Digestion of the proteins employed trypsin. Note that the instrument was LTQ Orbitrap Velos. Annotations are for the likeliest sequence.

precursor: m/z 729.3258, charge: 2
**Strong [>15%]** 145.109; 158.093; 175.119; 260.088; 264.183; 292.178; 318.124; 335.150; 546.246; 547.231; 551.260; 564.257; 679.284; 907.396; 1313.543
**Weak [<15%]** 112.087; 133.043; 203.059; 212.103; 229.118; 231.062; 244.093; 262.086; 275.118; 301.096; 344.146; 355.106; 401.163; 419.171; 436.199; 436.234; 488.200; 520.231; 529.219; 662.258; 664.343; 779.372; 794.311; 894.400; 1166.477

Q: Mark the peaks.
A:
m/z 175.12: y1
m/z 335.15: y2
m/z 436.20: y3
m/z 564.26: y4
m/z 679.28: y5
m/z 794.31: y6
m/z 907.40: y7
m/z 1166.48: y10
m/z 292.18: b1
m/z 436.23: b3
m/z 551.26: b4
m/z 664.34: b5
m/z 779.37: b6
m/z 894.40: b7
m/z 158.09: y1-NH3
m/z 318.12: y2-NH3
m/z 419.17: y3-NH3
m/z 546.25: y4-H2O
m/z 547.23: y4-NH3
m/z 662.26: y5-NH3
m/z 264.18: a1
m/z 229.12: int DL
m/z 231.06: int DD
m/z 244.09: int DQ
m/z 260.09: int SGD
m/z 262.09: int TC[Carbamidomethyl]
m/z 344.15: int DLD
m/z 112.09: Imm-R-NH3
m/z 133.04: Imm-C(cam)
m/z 145.11: intact tag

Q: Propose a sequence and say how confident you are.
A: [iTRAQ4plex]-FSGDLDDQTC[Carbamidomethyl]R (very strong)

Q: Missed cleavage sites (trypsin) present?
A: None were missed.